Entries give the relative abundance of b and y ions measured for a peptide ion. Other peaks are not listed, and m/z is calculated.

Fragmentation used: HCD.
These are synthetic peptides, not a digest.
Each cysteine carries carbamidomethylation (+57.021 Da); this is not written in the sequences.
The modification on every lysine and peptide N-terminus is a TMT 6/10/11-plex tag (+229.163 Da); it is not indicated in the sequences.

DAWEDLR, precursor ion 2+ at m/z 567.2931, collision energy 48
[175.119,0.900] y1
[288.203,1.000] y2
[345.197,0.570] b1
[403.230,0.080] y3
[416.234,0.430] b2
[532.273,0.020] y4
[602.314,0.190] b3
[718.352,0.010] y5
[731.356,0.080] b4
[789.389,0.110] y6
[846.383,0.110] b5

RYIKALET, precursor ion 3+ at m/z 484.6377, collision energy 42
[120.066,0.700] y1
[193.639,0.390] b1++
[249.108,0.030] y2
[275.171,0.110] b2++
[331.713,0.080] b3++
[386.271,0.690] b1
[452.289,0.040] y6++
[510.342,1.000] b4++
[545.860,0.650] b5++
[549.335,0.170] b2
[602.403,0.140] b6++
[662.419,0.620] b3
[666.924,0.040] b7++
[903.571,0.050] y6
[1019.677,0.080] b4
[1066.635,0.070] y7

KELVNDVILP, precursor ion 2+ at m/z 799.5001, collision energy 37
[116.071,0.030] y1
[229.155,0.030] y2
[521.837,0.020] b5++
[579.350,1.000] b6++
[628.884,0.430] b7++
[685.426,0.130] b8++
[716.471,0.010] b2
[829.555,0.010] b3
[1157.693,0.060] b6
[1256.761,0.030] b7
[1369.846,0.010] b8

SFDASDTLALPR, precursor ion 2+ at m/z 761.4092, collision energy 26
[175.119,0.080] y1
[272.172,0.240] y2
[317.202,0.210] b1
[385.256,0.060] y3
[456.293,0.060] y4
[464.271,0.120] b2
[569.377,0.030] y5
[579.298,0.980] b3
[650.335,0.090] b4
[670.425,1.000] y6
[737.367,0.050] b5
[785.452,0.060] y7
[852.394,0.860] b6
[872.484,0.080] y8
[943.521,0.780] y9
[953.441,0.110] b7
[1058.548,0.100] y10
[1066.525,0.090] b8
[1137.562,0.250] b9
[1205.616,0.140] y11
[1250.647,0.270] b10
[1347.699,0.040] b11

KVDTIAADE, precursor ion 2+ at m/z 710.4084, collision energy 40
[148.060,0.125] y1
[263.087,0.188] y2
[451.789,1.000] b4++
[508.331,0.563] b5++
[543.850,0.354] b6++
[579.368,0.083] b7++
[587.428,0.125] b1
[636.882,0.146] b8++
[686.497,0.021] b2
[801.523,0.167] b3
[902.571,0.104] b4
[1015.655,0.042] b5
[1086.692,0.021] b6

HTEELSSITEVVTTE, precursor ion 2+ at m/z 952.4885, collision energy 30
[148.060,0.116] y1
[249.108,0.442] y2
[350.156,0.209] y3
[367.229,0.093] b1
[449.224,0.070] y4
[468.277,0.047] b2
[507.259,0.465] b7++
[548.293,0.047] y5
[563.801,0.233] b8++
[597.319,0.163] b3
[614.325,0.721] b9++
[678.846,1.000] b10++
[726.362,0.209] b4
[728.380,0.395] b11++
[777.914,0.070] b12++
[839.446,0.349] b5
[878.962,0.070] b14++
[926.478,0.302] b6
[1013.510,0.279] b7
[1126.594,0.279] b8
[1227.642,0.116] b9
[1356.684,0.209] b10
[1455.753,0.163] b11
[1554.821,0.047] b12

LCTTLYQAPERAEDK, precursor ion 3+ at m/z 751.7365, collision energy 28
[376.276,1.000] y1
[424.245,0.333] y5++
[939.467,0.667] b14++
[955.978,0.333] y14++

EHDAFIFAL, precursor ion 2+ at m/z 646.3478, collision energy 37
[132.102,0.040] y1
[203.139,0.080] y2
[341.672,1.000] b4++
[350.207,0.020] y3
[359.213,0.020] b1
[415.206,0.580] b5++
[471.748,0.070] b6++
[496.272,0.030] b2
[611.299,0.140] b3
[682.336,0.300] b4
[829.404,0.470] b5
[942.488,0.110] b6
[1089.557,0.010] b7